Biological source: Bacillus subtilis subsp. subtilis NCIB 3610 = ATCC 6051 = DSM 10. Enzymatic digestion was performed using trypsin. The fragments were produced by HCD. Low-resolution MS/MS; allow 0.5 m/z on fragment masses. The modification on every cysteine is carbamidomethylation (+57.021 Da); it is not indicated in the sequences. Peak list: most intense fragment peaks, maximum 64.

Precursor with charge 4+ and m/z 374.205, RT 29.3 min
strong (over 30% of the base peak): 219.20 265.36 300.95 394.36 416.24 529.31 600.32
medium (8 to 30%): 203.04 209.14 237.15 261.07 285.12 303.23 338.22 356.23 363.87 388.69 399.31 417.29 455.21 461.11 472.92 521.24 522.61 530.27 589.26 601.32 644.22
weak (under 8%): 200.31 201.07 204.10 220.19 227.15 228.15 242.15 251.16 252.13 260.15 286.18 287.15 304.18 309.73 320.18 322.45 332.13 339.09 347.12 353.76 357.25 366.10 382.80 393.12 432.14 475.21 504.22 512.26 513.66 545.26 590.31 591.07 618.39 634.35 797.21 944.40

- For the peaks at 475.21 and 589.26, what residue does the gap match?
  The residue mass of asparagine (N) is 114.04, which matches the gap of 114.05.

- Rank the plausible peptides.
  LSLHVFAHNQTAR
Assignment confidence: very high

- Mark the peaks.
  347.12: y3
475.21: y4
589.26: y5
363.87: y6^2+
399.31: y7^2+
944.40: y8
472.92: y8^2+
522.61: y9^2+
591.07: y10^2+
394.36: y10^3+
461.11: y12^3+
590.31: y5 M+1

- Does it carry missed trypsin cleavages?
  None.

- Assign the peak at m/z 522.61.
  m/z 522.61 = y9^2+; the last 9 residues (VFAHNQTAR), charge 2+.